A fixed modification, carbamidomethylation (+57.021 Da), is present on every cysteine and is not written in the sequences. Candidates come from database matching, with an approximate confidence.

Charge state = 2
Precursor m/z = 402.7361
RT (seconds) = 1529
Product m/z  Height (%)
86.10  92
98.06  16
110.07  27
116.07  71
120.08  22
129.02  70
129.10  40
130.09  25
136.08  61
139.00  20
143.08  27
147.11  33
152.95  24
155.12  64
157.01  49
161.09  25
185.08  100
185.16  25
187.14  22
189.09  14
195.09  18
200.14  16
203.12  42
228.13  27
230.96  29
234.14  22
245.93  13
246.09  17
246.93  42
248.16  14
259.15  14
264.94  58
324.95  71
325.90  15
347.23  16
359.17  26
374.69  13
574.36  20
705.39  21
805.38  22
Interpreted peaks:
  147.11 y1
  234.14 y2
  347.23 y3
  574.36 y5
  705.39 y6
  129.10 y1-H2O
  130.09 y1-NH3
  203.12 a2
  359.17 int. MNL
  86.10 imm(L/I)
First choice: VMNLISK
Conf.: highly likely
Close rivals: -
Modified residues: none | Monoisotopic mass: 803.4575 Da | Error: +0.2 ppm | Matched intensity: 25% | Bonds covered: 5 of 6 | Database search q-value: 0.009 | Measured neutral mass: 803.458 Da | Residues the ladder does not order: N3-L4

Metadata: BioID proximity labelling in gametocytes, streptavidin enrichment of biotinylated proteins, then LC-MS/MS proteomics. The sample: organism: Plasmodium falciparum. The enzyme used for digestion was trypsin. These are HCD spectra.